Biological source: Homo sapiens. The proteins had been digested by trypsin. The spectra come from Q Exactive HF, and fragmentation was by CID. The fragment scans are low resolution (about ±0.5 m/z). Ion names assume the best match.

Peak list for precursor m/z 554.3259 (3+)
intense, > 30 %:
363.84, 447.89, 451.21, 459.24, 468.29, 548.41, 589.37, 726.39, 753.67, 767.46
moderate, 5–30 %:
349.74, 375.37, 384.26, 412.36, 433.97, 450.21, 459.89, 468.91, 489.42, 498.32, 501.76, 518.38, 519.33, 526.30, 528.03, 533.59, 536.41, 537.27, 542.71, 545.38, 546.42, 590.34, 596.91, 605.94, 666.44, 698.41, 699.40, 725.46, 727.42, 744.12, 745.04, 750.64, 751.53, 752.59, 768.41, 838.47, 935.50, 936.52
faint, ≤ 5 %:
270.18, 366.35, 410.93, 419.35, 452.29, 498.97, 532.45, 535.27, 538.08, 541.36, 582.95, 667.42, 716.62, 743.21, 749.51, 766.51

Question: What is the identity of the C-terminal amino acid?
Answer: K = lysine.

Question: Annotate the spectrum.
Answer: b(4) 726.39, y(6)^2+ 468.29, b(3) 589.37, prec-H2O^3+ 548.41, b(6)^2+ 447.89, b(4)^2+ 363.84, y(4) 767.46, y(1) 451.21, b(4) M+1 727.42, y(3) 666.44, y(6) 935.50, b(7)-H2O^2+ 489.42, a(4) 698.41, b(2) 518.38, y(4) M+1 768.41, b(3) M+1 590.34, y(7)-H2O^2+ 528.03, b(7)^2+ 498.32, b(5)^2+ 412.36, y(6) M+1 936.52, b(9)^2+ 605.94, y(5) 838.47, y(4)^2+ 384.26, y(3) M+1 667.42, y(1) M+1 452.29, y(4)-H2O 749.51, b(1) 419.35

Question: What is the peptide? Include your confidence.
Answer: [TMTpro]-NVAHPATNTK[TMTpro] (confidence 0.99)

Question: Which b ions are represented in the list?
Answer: b1, b2, b3, b4, b5, b6, b7 and b9.

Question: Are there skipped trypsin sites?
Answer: None present.